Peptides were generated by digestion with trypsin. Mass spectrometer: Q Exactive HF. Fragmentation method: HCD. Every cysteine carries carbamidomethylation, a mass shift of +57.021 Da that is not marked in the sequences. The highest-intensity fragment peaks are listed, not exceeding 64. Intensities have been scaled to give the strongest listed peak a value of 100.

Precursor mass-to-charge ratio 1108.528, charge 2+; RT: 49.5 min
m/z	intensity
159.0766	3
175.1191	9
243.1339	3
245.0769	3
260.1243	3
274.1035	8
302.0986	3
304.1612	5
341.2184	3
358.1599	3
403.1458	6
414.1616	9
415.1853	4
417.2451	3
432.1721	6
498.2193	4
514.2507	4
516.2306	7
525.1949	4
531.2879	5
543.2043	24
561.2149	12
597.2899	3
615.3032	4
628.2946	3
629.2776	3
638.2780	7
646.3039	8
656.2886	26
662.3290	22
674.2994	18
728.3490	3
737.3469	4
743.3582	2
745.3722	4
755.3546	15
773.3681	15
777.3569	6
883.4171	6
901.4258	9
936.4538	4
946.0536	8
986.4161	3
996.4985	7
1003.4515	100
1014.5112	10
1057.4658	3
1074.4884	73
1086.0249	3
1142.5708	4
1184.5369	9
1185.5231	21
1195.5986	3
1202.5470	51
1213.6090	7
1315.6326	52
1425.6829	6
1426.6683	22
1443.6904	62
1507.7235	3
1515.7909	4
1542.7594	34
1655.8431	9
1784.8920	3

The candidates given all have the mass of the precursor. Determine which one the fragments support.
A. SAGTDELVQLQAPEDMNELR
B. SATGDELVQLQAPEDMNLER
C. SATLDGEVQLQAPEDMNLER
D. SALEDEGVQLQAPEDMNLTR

Which one? B, SATGDELVQLQAPEDMNLER. The number of matched b and y ions is 22 for A, 24 for B, 20 for C and 3 for D.

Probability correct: 0.99
Peak identities: 1003.4515 = y8; 1074.4884 = y9; 1443.6904 = y12; 1315.6326 = y11; 1202.5470 = y10; 1542.7594 = y13; 656.2886 = b7-18; 543.2043 = b6-18; 1426.6683 = y12-17; 662.3290 = y5; 1185.5231 = y10-17; 674.2994 = b7; 755.3546 = b8-18; 773.3681 = b8; 561.2149 = b6; 1014.5112 = b10; 414.1616 = b5-18; 175.1191 = y1; 901.4258 = b9; 1184.5369 = y10-18; 1655.8431 = y14; 646.3039 = a7; 274.1035 = int(TGD); 1213.6090 = b12; 996.4985 = b10-18; 403.1458 = int(TGDE); 1425.6829 = y12-18; 883.4171 = b9-18; 777.3569 = y6; 432.1721 = b5; 531.2879 = y4; 304.1612 = y2; 415.1853 = int(GDEL); 745.3722 = a8; 1142.5708 = b11; 1784.8920 = y15; 1195.5986 = b12-18; 417.2451 = y3; 358.1599 = int(DEL); 986.4161 = y8-17; 243.1339 = int(EL); 302.0986 = int(GDE); 341.2184 = int(LVQ); 260.1243 = b3; 245.0769 = int(DE); 159.0766 = b2; 1057.4658 = y9-17